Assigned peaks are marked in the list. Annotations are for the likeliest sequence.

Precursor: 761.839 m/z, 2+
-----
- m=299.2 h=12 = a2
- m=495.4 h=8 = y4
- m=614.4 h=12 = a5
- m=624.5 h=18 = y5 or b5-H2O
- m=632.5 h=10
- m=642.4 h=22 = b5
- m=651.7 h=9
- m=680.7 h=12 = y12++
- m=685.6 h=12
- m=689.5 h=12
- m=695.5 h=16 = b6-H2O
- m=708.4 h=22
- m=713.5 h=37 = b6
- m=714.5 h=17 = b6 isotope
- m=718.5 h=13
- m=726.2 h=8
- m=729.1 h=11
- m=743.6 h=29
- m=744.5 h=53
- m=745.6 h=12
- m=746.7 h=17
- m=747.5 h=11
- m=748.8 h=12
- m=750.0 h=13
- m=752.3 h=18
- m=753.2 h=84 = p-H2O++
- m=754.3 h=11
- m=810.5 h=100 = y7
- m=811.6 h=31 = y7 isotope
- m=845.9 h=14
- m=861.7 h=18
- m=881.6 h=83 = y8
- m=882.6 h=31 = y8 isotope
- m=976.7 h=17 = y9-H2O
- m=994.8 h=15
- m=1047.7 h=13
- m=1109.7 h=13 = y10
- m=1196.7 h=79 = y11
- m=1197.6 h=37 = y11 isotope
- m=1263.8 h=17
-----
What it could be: {"YYSDLAGEENAYK": "confident, 99%"}
Elemental formula: C68H95N15O25
Bond coverage: 6 of 12
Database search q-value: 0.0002
Order not fixed by the main ion series: D4-L5, G7-E9, N10-K13

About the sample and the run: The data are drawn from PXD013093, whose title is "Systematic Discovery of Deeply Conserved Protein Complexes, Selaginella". The sample is from Selaginella moellendorffii. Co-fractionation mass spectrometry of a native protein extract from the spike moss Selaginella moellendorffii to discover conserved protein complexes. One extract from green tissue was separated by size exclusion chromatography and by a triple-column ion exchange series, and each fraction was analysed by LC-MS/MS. Experimental condition: run type: fraction series; material: green tissue; extract: native protein extract, size exclusion chromatography; fraction: SEC fraction 05. Cleaved with trypsin. Data were collected on Orbitrap Fusion Lumos. Fragment masses are of low resolution, good to about 0.5 m/z.